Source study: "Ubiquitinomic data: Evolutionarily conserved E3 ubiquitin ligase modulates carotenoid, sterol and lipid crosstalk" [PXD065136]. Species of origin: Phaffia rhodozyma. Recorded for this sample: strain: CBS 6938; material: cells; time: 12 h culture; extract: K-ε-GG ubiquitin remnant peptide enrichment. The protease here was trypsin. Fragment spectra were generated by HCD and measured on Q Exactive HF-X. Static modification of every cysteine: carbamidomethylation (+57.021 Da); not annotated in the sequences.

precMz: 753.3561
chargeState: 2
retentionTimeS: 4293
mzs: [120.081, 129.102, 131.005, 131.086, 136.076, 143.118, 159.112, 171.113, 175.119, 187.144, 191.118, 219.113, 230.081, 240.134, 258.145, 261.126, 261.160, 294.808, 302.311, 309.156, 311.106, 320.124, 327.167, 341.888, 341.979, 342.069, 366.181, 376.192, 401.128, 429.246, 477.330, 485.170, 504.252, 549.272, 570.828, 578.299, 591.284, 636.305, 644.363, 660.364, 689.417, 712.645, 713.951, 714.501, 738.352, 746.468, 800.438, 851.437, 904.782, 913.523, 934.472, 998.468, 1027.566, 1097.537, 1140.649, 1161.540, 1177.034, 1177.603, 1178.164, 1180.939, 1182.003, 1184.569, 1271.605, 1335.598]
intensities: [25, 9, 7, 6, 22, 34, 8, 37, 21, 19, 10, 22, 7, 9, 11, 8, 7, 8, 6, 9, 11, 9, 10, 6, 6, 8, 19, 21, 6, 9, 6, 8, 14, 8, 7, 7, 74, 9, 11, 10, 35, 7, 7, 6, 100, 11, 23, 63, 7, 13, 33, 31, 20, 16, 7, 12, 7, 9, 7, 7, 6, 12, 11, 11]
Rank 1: GLSSYM[Oxidation]IFSQSNR
Probability: 0.99
Formula: C64H100N18O22S | Theoretical neutral mass: 1504.6980 Da | Explained intensity: 60% | Protein: HMG box-containing protein (A0A0F7SYF4)
Fragment matches:
738.35  y6
591.28  y5
851.44  y7
171.11  b2
143.12  a2
934.47  y8-CH4SO
998.47  y8
120.08  imm. F
136.08  imm. Y
376.19  y3
175.12  y1
1097.54  y9-CH4SO
504.25  y4
1161.54  y9
1184.57  y10-CH4SO
1271.61  y11-CH4SO
311.11  int YM[Oxidation]
1335.60  y11
258.15  b3
327.17  b4-H2O
240.13  b3-H2O
485.17  int SSYM[Oxidation]
261.13  int M[Oxidation]I
261.16  int IF